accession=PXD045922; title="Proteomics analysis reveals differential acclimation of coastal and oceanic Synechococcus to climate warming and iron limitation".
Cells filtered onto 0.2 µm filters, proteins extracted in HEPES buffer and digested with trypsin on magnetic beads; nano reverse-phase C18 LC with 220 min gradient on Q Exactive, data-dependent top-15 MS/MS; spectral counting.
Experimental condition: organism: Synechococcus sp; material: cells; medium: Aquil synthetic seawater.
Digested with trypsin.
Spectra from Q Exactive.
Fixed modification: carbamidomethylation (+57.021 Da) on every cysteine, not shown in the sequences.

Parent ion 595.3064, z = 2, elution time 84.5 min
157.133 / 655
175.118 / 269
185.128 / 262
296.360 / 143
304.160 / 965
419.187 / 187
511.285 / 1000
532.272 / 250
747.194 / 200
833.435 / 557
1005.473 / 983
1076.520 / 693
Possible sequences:
  LAGDTSILDER 0.99
Modified residues: none
Monoisotopic mass: 1188.5986 Da
Share of listed intensity explained: 78%
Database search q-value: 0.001
Order not fixed by the main ion series: G3-D4, T5-I7
What each peak is: 175.12 y1+ +R | 304.16 y2+ +E | 419.19 y3+ +D | 532.27 y4+ +L | 833.44 y7+ +TSI | 1005.47 y9+ +GD | 1076.52 y10+ +A | 185.13 b2+ +LA | 157.13 a2+